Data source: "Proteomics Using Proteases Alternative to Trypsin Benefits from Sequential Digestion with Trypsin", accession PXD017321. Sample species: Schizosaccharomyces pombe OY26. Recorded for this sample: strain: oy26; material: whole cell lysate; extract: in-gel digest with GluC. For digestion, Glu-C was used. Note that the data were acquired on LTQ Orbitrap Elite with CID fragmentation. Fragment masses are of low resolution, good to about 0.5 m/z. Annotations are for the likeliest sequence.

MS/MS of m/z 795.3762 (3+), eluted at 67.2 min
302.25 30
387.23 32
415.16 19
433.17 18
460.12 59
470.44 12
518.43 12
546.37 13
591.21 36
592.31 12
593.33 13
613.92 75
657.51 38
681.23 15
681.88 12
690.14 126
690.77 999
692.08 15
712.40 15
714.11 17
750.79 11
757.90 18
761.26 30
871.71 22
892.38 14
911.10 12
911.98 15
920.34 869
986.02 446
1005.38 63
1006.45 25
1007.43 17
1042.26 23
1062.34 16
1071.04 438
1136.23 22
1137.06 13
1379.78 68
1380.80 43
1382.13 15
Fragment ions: b3 = 302.25 | a4 = 387.23 | b11-18^2 = 591.21 | y16^3 = 613.92 | y17^3 = 657.51 | y12^2 = 690.77 | y15^2 = 871.71 | y16^2 = 920.34 | b9 = 1005.38 | b9 13C = 1006.45 | y18^2 = 1042.26 | y20^2 = 1136.23 | y12 = 1379.78 | y12 13C = 1380.80
Best candidate: IMGIMPC[+57.0215]SDPPRHDTARTISE
Confidence: 90%
Modifications: carbamidomethylation on C7
Molecular formula: C98H162N30O33S3
Monoisotopic mass: 2383.1083 Da
Share of listed intensity explained: 63%
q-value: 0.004
Protein's organism: Schizosaccharomyces pombe
Observed mass: 2383.107 Da
Order not fixed by the main ion series: M2-G3, C7-D9, P10-E21